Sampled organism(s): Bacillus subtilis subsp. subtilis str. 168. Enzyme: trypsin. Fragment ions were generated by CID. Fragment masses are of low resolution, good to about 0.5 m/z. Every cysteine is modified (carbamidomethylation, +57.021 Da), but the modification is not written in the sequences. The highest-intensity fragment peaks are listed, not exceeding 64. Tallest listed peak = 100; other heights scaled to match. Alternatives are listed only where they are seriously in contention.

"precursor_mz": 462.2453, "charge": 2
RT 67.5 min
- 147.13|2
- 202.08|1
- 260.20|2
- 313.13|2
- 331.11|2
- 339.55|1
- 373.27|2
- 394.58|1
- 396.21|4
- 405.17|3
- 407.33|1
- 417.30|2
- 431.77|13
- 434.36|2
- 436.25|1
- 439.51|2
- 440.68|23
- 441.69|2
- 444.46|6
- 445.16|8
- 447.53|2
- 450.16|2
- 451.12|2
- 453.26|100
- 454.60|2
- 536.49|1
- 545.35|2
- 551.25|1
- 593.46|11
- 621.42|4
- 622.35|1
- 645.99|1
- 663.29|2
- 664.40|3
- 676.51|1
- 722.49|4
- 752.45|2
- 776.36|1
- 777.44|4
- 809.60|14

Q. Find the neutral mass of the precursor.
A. Applying (m/z − 1.00728) × 2 yields 922.476 Da.

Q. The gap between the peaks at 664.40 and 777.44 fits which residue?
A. That is a gap of 113.04, so it matches leucine or isoleucine (L/I) (residue mass 113.08).

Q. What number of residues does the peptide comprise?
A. Length: 8 residues.

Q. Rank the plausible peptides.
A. [Carbamyl]-ASEGYILK 85%

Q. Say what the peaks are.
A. 260.20 (y2), 593.46 (y5), 722.49 (y6), 809.60 (y7), 405.17 (y7^2+), 664.40 (b6), 777.44 (b7), 313.13 (b3-H2O), 453.26 (precursor-H2O^2+)

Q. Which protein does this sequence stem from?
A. Iron-sulfur cluster assembly protein SufD (sufD, O32165), residues 312 to 319.

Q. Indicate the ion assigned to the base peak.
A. Peak m/z 453.26 -> precursor-H2O^2+: the whole peptide after loss of water.

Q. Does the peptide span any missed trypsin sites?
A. None.